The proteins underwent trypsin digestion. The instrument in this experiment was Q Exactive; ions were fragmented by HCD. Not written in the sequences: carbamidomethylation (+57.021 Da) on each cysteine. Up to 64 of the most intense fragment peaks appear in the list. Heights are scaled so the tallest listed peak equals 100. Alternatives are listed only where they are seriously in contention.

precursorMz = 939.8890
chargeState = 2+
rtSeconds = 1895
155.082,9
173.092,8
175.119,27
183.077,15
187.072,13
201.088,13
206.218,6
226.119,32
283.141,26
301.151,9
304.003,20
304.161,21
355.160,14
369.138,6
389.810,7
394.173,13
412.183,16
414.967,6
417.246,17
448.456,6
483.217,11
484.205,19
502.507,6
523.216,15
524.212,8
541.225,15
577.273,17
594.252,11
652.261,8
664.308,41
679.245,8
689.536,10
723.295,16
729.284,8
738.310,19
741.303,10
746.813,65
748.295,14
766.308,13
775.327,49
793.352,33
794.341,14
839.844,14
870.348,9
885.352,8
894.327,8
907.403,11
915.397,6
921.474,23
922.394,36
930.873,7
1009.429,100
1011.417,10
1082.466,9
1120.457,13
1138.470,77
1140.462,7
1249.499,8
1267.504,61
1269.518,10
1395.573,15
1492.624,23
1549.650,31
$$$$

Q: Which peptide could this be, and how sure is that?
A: EAEGPQEESEESCLER
Est. probability: 99%

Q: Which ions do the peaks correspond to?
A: y8 (1009.429) | y9 (1138.470) | y12(2+) (746.813) | y10 (1267.504) | y13(2+) (775.327) | y5 (664.308) | y7 (922.394) | y6 (793.352) | PQ internal (226.119) | y13 (1549.650) | y1 (175.119) | GPQ internal (283.141) | y12 (1492.624) | y2 (304.161) | y12-17(2+) (738.310) | b5 (484.205) | y4 (577.273) | y3 (417.246) | EGPQ internal (412.183) | b7-18 (723.295) | b2-18 (183.077) | y11 (1395.573) | y14(2+) (839.844) | PQE internal (355.160) | b2 (201.088) | y9-18 (1120.457) | EG internal (187.072) | b6-18 (594.252) | b7 (741.303) | GP internal (155.082) | b8 (870.348) | y10-18 (1249.499) | a2 (173.092) | precursor-18(2+) (930.873) | b4-18 (369.138)

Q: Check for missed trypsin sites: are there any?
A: No.